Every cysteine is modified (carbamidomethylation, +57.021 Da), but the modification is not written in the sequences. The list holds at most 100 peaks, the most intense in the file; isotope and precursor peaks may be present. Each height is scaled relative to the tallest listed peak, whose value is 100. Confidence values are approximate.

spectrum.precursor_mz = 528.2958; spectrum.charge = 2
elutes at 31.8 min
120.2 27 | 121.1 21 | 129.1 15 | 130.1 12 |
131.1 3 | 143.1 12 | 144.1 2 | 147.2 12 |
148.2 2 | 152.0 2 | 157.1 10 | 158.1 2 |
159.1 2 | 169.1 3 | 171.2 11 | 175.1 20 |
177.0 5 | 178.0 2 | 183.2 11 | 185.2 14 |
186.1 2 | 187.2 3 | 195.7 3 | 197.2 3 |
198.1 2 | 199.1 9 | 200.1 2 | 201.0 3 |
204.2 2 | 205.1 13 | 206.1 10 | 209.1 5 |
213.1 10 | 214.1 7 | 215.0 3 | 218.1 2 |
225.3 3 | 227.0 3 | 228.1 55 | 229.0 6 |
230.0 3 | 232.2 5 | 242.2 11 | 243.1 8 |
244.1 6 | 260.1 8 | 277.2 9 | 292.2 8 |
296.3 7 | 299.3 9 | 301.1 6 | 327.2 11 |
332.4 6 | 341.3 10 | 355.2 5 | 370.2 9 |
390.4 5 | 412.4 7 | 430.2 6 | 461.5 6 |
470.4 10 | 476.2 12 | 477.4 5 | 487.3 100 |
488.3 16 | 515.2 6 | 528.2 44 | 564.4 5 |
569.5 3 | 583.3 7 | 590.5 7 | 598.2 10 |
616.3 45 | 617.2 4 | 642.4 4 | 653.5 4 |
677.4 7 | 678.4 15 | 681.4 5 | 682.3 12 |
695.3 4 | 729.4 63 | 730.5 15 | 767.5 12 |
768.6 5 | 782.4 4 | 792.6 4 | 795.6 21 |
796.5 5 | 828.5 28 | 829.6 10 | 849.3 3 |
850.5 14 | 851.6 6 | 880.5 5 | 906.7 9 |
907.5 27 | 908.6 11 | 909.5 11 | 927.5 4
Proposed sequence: GAVVLEPASGR
Certainty: near certain
Modifications: none
Molecular formula: C45H78N14O15
Precursor mass error: -0.1 ppm
Intensity explained: 39%
Organism: Mycolicibacterium smegmatis
Order not fixed by the main ion series: G1-A2, P7-S9
Interpreted peaks:
m/z 175.1: y1
m/z 232.2: y2
m/z 487.3: y5
m/z 616.3: y6
m/z 729.4: y7
m/z 828.5: y8
m/z 927.5: y9
m/z 129.1: b2
m/z 228.1: b3
m/z 327.2: b4
m/z 157.1: y1-18
m/z 200.1: a3
m/z 299.3: a4
m/z 488.3: y5 isotope
m/z 617.2: y6 isotope
m/z 730.5: y7 isotope
m/z 829.6: y8 isotope

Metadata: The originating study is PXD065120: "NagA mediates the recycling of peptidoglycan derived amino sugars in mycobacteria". Derived from Mycolicibacterium smegmatis. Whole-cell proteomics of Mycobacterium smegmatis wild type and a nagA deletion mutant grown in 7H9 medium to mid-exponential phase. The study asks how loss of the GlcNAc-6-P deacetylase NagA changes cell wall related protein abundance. Sample details: material: whole cells; medium: Middlebrook 7H9; time: mid-exponential phase (OD600 0.8); genotype: nagA deletion mutant. Digestion: trypsin. Instrument used: Orbitrap Fusion. The fragment scans are low resolution (about ±0.5 m/z).